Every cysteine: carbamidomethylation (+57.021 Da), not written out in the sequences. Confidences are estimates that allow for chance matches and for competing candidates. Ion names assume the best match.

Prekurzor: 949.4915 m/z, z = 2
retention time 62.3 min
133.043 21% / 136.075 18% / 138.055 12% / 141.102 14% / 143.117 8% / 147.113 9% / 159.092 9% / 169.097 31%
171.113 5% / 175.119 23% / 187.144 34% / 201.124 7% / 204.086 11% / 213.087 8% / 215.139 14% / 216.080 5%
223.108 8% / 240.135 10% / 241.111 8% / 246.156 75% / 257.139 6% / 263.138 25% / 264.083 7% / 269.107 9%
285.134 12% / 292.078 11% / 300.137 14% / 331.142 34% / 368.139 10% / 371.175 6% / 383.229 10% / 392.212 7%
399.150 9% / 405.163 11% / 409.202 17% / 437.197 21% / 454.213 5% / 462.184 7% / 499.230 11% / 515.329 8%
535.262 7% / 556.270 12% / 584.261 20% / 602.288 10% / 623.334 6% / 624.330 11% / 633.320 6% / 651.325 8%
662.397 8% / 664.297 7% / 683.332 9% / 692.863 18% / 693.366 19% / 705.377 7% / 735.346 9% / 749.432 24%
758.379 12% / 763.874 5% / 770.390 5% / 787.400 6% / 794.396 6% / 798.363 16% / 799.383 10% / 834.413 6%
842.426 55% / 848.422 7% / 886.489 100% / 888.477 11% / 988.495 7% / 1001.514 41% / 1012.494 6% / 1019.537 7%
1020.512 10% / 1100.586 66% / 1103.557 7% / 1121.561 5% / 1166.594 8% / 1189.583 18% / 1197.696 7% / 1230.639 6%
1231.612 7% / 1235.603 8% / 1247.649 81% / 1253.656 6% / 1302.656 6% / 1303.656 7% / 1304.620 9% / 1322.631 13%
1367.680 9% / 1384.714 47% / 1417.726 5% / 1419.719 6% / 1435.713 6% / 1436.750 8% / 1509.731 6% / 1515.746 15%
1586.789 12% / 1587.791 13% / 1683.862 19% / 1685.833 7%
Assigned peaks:
141.102,internal PA-CO
169.097,internal PA
175.119,y1
187.144,a2
215.139,b2
241.111,internal MH-CO
257.139,internal HF-CO
269.107,internal MH
285.134,internal HF
300.137,internal PAM
383.229,b4
437.197,internal PAMH
499.230,internal HFVD
515.329,y4
584.261,internal PAMHF
623.334,a6
624.330,y10^2
633.320,b6-H2O
651.325,b6
662.397,y5
683.332,b12-H2O^2
692.863,y11^2
693.366,y11^2+i
749.432,y6
758.379,y12^2
842.426,y14^2
886.489,y7
1001.514,y8
1012.494,b9
1100.586,y9
1230.639,y10-NH3
1247.649,y10
1367.680,y11-NH3
1384.714,y11
1515.746,y12
1586.789,y13
1587.791,y13+i
1683.862,y14
Possible sequences:
1) TLPAMHFVDHSFQIVR (99%)
Mods: none
Theoretical neutral mass: 1896.9669 Da
Matched intensity: 56%
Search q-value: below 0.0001
Taxon: Ovis aries
Residues whose order the peaks leave open: T1-L2, Q13-V15

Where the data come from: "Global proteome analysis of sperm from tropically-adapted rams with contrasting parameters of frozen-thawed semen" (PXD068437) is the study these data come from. The sample was obtained from Ovis aries. The sample: strain: hair sheep. The proteins were cleaved with trypsin. Mass spectrometer: Q Exactive Plus.